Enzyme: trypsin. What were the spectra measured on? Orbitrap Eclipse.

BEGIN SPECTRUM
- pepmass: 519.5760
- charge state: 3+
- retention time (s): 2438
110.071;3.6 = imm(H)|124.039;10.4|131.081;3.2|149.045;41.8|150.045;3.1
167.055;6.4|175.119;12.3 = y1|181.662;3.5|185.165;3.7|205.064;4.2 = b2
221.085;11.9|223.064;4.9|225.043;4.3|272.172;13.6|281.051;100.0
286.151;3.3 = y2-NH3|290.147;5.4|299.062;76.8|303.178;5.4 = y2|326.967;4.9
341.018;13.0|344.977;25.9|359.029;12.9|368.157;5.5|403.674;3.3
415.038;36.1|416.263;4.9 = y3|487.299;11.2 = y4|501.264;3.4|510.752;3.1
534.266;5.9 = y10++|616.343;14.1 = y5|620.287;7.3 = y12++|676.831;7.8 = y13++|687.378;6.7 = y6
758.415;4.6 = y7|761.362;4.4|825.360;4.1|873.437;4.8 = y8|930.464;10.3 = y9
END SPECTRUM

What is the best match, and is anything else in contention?
GM[Oxidation]IGDHGDAAEAIQR, probability 99%

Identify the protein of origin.
Uncharacterized protein Rv3788 (Rv3788, P9WKW7), residues 41 to 55.

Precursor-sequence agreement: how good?
The mass error is +0.8 ppm, as the calculated m/z is 519.5756.

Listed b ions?
b2.